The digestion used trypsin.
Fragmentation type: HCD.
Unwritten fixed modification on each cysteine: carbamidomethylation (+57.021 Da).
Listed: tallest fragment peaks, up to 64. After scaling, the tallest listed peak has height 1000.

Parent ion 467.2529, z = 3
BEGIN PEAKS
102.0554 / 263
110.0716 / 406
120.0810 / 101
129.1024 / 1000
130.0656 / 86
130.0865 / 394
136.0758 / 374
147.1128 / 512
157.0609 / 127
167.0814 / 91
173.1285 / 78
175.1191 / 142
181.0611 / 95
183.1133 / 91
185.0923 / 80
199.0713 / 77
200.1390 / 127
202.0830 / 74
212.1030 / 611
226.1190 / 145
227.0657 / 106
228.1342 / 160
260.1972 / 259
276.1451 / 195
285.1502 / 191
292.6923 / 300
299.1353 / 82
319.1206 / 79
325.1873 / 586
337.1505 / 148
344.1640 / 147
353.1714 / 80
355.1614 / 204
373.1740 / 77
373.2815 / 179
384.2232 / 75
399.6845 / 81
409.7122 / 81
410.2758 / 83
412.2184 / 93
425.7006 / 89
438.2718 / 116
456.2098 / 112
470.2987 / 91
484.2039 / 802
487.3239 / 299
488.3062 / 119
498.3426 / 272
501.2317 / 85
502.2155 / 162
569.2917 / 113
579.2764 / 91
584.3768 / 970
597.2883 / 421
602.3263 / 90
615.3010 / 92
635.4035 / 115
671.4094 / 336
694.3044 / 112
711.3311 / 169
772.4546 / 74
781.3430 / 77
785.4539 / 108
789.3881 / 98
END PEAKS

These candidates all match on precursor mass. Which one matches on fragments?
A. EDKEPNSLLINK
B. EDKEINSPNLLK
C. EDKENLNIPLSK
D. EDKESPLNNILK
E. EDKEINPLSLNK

B
b and y ions that find a matching peak: 4 for A, 11 for B, 4 for C, 6 for D and 6 for E.

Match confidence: 99%
Labelled peaks: 147.1128 y1, 260.1972 y2, 373.2815 y3, 487.3239 y4, 584.3768 y5, 292.6923 y5^2, 671.4094 y6, 785.4539 y7, 373.1740 b3, 502.2155 b4, 615.3010 b5, 129.1024 y1-H2O, 130.0865 y1-NH3, 470.2987 y4-NH3, 384.2232 y7-H2O^2, 227.0657 b2-H2O, 355.1614 b3-H2O, 484.2039 b4-H2O, 597.2883 b5-H2O, 711.3311 b6-H2O, 399.6845 b7-H2O^2, 102.0554 a1, 167.0814 int(SP-H2O), 185.0923 int(SP), 200.1390 int(IN-CO), 202.0830 int(NS), 212.1030 int(PN), 228.1342 int(IN), 299.1353 int(NSP), 325.1873 int(PNL), 412.2184 int(INSP), 438.2718 int(PNLL)